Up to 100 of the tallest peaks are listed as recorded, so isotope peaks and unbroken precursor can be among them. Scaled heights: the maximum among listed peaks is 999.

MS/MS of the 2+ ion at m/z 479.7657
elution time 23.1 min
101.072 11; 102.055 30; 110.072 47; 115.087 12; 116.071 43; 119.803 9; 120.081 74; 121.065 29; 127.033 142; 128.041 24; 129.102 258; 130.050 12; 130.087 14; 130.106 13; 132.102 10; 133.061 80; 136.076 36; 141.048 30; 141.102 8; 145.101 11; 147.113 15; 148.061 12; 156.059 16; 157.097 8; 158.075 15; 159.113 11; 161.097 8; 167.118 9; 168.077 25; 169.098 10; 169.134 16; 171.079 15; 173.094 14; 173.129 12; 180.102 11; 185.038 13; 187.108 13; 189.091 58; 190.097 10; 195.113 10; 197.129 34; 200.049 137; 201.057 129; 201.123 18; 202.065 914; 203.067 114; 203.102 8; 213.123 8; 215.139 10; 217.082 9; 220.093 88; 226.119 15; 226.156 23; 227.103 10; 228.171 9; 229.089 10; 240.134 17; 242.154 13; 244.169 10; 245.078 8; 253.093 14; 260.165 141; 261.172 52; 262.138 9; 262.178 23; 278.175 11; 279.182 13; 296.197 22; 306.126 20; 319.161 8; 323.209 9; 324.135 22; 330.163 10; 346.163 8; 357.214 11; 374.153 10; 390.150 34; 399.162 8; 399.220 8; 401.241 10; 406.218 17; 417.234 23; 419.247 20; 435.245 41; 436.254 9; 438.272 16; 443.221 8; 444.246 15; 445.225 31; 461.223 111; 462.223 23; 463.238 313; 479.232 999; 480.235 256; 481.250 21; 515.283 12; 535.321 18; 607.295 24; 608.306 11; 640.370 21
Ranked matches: {"DKSLPVVSN": "90%"}
PTMs: none
Molecular formula: C41H71N11O15
Error: +3.9 ppm
Explained intensity: 5%
Protein match: Glyceraldehyde-3-phosphate dehydrogenase (D7RF66)
Residues: 139-147
Assigned peaks:
- y1+, 133.061
- y2+, 220.093
- y3+, 319.161
- y5+, 515.283
- b4+, 444.246
- b6+, 640.370
- b2-H2O+, 226.119
- b2-NH3+, 227.103

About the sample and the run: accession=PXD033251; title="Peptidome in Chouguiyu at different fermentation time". The sample was sourced from Siniperca chuatsi. The study profiles the peptidome of Chouguiyu, a traditional fermented mandarin fish, after 0, 4 and 8 days of fermentation, with three samples per time point. It aims to identify ACE inhibitory peptides, their precursor proteins, and the microbes whose proteases may form them. Fish homogenised in 0.01 M HCl, ethanol precipitation of protein, desalting, lyophilisation, Oasis HLB and MCX cleanup; Easy-nLC 1200 C18 90 min gradient, Q Exactive HF-X positive mode, m/z 350-1500, data-dependent top-20 MS/MS. The workflow contained no protease digestion step. Fragmented by HCD.